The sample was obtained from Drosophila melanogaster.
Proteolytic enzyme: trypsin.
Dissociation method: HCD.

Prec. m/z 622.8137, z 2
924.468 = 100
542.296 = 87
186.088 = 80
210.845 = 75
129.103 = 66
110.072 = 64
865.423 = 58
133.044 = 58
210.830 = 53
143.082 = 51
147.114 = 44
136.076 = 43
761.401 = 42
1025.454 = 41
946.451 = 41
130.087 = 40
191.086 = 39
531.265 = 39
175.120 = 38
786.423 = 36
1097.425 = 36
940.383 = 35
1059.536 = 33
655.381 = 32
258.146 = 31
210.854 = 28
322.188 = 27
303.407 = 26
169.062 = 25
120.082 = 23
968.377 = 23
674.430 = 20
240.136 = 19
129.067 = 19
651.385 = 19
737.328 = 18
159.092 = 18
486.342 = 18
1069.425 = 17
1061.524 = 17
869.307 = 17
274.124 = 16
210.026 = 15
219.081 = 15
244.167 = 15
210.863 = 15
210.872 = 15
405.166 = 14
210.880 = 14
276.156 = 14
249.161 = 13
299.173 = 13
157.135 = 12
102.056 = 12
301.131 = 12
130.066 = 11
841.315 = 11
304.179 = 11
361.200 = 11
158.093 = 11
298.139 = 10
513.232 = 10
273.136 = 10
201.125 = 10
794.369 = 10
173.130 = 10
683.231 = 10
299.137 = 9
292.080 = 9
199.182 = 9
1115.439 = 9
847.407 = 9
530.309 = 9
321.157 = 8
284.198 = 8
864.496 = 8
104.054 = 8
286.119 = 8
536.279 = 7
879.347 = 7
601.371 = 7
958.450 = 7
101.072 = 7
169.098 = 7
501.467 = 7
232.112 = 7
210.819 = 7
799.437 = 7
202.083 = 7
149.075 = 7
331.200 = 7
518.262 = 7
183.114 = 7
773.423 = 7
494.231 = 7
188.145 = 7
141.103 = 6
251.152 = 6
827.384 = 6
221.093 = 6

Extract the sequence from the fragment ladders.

Precursor m/z 622.8137 at 2+ works out to 1243.613 Da neutral mass.

y ions in order from the C-terminus, measured from water plus a proton (19.018):
y1 147.114: +128.096 = K
y2 244.167: +97.053 = P
y3 331.200: +87.033 = S
y5 542.296: +211.096 = maybe N + P; order not shown
y6 655.381: +113.085 = L/I
y7 786.423: +131.042 = M
y8 946.451: +160.028 = C(+57.02)
y9 1059.536: +113.085 = L/I
Between the last y ion and the whole peptide (MH+): 185.08 = maybe A + N, or G + Q; order not shown

With a proton (1.007) as the starting point, the b ladder from the N-terminus reads:
b2 186.088: +185.081 = maybe A + N, or G + Q; order not shown
b3 299.173: +113.085 = L/I

Sequence with mass gaps: [185.081 Da]LC[Carbamidomethyl]ML[211.096 Da]SPK. I and L are not distinguished.

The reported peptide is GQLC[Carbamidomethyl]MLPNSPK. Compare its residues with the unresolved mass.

- GQ: calculated 185.080, observed 185.081
- PN: calculated 211.096, observed 211.096
The peptide's calculated mass is 1243.605 Da.

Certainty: 99%
Labelled peaks:
101.072: immonium Q
104.054: immonium M
129.103: y1-H2O
130.087: y1-NH3
133.044: immonium C(cam)
147.114: y1
158.093: a2
169.062: b2-NH3
186.088: b2
244.167: y2
299.137: internal PNS
299.173: b3
331.200: y3
405.166: internal LC[Carbamidomethyl]M
542.296: y5
655.381: y6
786.423: y7
946.451: y8
1059.536: y9